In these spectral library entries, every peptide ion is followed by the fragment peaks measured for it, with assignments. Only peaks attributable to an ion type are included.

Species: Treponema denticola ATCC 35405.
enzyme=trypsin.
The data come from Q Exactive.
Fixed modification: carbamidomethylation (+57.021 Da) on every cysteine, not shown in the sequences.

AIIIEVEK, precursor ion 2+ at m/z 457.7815
(129.102 18) [y1-H2O]
(130.086 10) [y1-NH3]
(147.113 23) [y1]
(157.134 100) [a2]
(185.128 25) [b2]
(199.180 31) [internal II-CO]
(201.123 33) [internal EV-CO]
(211.108 4) [internal EV-H2O]
(215.139 6) [internal IE-CO]
(227.175 25) [internal II]
(229.118 15) [internal EV]
(243.134 20) [internal IE]
(258.145 24) [y2-H2O]
(276.155 24) [y2]
(298.212 1) [b3]
(342.203 6) [internal IEV]
(356.218 26) [internal IIE]
(358.160 3) [internal EVE]
(375.224 20) [y3]
(455.286 4) [internal IIEV]
(471.246 3) [internal IEVE]
(486.256 11) [y4-H2O]
(504.267 21) [y4]
(617.350 22) [y5]
(730.434 19) [y6]
Match confidence: 0.99

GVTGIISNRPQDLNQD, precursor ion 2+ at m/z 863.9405
(129.102 70) [a2]
(143.118 20) [internal GI-CO]
(157.097 40) [b2]
(159.076 16) [internal TG]
(171.113 16) [internal GI]
(201.123 13) [internal VT]
(226.118 15) [internal PQ]
(240.134 20) [b3-H2O]
(243.109 23) [internal NQ]
(244.093 50) [y2-H2O]
(245.077 34) [y2-NH3]
(258.145 25) [b3]
(262.103 24) [y2]
(272.160 31) [internal TGI]
(297.156 79) [b4-H2O]
(315.166 45) [b4]
(341.148 21) [internal PQD]
(358.181 11) [internal SNR]
(359.119 10) [y3-NH3]
(376.146 11) [y3]
(400.256 47) [a5]
(410.241 10) [b5-H2O]
(428.250 28) [b5]
(471.269 11) [internal ISNR]
(829.366 10) [y7]
(898.511 20) [b9]
(985.464 14) [y8]
(1099.513 26) [y9]
(1169.520 33) [y10-NH3]
(1186.544 100) [y10]
(1238.648 62) [b12]
(1282.606 34) [y11-NH3]
(1299.629 100) [y11]
(1412.711 12) [y12]
(1437.773 12) [a14]
(1465.774 19) [b14]
(1469.735 16) [y13]
Match confidence: 0.99

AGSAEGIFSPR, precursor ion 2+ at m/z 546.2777
(120.081 100) [immonium F]
(129.066 19) [b2]
(131.082 18) [internal SA-CO]
(143.118 17) [internal GI-CO]
(159.076 18) [internal SA]
(171.113 38) [internal GI]
(175.119 50) [y1]
(198.087 56) [b3-H2O]
(201.087 13) [internal AE]
(216.098 27) [b3]
(255.145 49) [y2-NH3]
(269.125 18) [b4-H2O]
(272.171 28) [y2]
(342.178 11) [y3-NH3]
(359.204 22) [y3]
(506.272 60) [y4]
(619.352 14) [y5]
(676.377 100) [y6]
(787.413 19) [y7-H2O]
(805.420 57) [y7]
(876.455 23) [y8]
Match confidence: 0.99

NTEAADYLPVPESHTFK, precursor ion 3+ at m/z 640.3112
(120.081 15) [immonium F]
(129.102 40) [y1-H2O]
(136.076 73) [immonium Y]
(143.081 22) [internal AA]
(147.113 11) [y1]
(169.134 55) [internal PV-CO]
(188.103 25) [a2]
(197.128 16) [internal PV]
(198.088 12) [b2-H2O]
(199.071 12) [b2-NH3]
(199.108 9) [internal PE-CO]
(216.098 36) [b2]
(225.098 9) [internal SH]
(227.103 9) [internal PE]
(231.097 8) [internal TE]
(239.115 7) [internal HT]
(251.102 13) [internal DY-CO]
(258.109 17) [internal AAD]
(279.097 10) [internal DY]
(294.180 7) [y2]
(326.146 8) [internal SHT]
(327.129 11) [b3-H2O]
(345.141 9) [b3]
(350.133 10) [internal ADY]
(387.149 9) [internal EAAD]
(395.230 11) [y3]
(398.165 7) [b4-H2O]
(416.179 8) [b4]
(423.209 29) [y7++]
(451.195 14) [internal PESH]
(470.191 7) [b5-NH3]
(514.280 7) [y4-H2O]
(532.287 11) [y4]
(552.242 16) [internal PESHT]
(584.223 7) [b6-H2O]
(585.213 8) [b6-NH3]
(601.308 9) [y5-H2O]
(602.238 10) [b6]
(619.321 26) [y5]
(699.307 10) [internal PESHTF]
(747.292 9) [b7-H2O]
(748.277 8) [b7-NH3]
(827.404 19) [y7-H2O]
(845.415 100) [y7]
(944.489 7) [y8]
(1041.536 30) [y9]
Match confidence: 0.99